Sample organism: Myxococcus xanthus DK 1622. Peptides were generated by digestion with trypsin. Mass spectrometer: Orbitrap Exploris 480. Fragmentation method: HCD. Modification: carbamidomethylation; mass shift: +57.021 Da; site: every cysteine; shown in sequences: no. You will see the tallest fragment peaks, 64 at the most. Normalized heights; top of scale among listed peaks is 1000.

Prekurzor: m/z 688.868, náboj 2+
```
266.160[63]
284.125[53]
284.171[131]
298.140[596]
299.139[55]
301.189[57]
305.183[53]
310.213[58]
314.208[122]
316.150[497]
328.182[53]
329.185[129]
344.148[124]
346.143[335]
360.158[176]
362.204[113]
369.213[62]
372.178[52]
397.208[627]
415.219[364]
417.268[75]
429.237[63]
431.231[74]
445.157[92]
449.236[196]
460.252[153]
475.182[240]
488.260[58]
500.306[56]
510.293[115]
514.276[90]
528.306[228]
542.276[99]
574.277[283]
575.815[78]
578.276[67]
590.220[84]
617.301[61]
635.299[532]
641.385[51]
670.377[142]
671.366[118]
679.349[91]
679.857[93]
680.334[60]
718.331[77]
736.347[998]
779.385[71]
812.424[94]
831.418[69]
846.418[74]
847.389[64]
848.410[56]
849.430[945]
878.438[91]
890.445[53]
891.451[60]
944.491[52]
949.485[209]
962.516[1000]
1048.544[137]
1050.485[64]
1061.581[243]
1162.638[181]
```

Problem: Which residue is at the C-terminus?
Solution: Lysine (K).

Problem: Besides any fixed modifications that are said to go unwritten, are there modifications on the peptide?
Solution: The answer is no.

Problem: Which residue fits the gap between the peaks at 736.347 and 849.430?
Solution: The gap equals 113.083 and corresponds to leucine or isoleucine (L/I), which has a residue mass of 113.084.

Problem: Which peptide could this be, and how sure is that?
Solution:
1) DVTVLITGESGTGK [99%]

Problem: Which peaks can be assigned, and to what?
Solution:
962.516 y10
736.347 y8
849.430 y9
397.208 b4-H2O
298.140 b3-H2O
635.299 y7
316.150 b3
415.219 b4
1061.581 y11
528.306 b5
449.236 y5
1162.638 y12
314.208 int TVL
510.293 b5-H2O
362.204 y4
679.857 prec-H2O 2+
718.331 y8-H2O
831.418 y9-H2O
578.276 y6
500.306 a5
305.183 y3
641.385 b6

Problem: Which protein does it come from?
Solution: Sigma-54 dependent DNA-binding reponse regulator (MXAN_3811, Q1D5T0), residues 170 to 183.